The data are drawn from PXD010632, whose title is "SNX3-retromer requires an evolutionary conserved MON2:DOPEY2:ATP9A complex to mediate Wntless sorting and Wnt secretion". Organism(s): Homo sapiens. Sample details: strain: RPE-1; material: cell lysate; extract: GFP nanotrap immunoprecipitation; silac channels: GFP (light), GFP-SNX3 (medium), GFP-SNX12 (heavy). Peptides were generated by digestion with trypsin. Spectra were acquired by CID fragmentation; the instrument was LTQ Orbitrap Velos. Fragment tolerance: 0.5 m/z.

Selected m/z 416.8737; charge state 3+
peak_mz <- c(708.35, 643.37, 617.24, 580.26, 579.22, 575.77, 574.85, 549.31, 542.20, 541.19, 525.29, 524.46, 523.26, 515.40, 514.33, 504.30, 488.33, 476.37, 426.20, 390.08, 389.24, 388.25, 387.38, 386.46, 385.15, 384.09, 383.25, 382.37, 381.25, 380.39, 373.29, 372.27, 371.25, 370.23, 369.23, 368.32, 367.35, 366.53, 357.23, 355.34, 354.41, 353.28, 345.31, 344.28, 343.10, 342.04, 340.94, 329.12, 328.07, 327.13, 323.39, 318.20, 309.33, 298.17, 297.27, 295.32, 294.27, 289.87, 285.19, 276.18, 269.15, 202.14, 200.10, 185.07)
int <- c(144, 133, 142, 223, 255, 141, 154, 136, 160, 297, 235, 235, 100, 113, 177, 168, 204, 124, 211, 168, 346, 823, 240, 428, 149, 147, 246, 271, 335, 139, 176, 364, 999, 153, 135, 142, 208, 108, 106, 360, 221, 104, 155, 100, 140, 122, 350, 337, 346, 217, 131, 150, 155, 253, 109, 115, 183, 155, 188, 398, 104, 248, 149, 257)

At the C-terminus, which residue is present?
Arginine [R].

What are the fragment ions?
* 185.07 = y1
* 298.17 = y2
* 426.20 = y3
* 476.37 = b7^2+
* 541.19 = y4
* 579.22 = b4
* 708.35 = b5

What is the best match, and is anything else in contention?
1. FHFFEDQLR(+10), probability 98%

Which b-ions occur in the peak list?
b4, b5 and b7.

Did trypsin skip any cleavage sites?
It has none.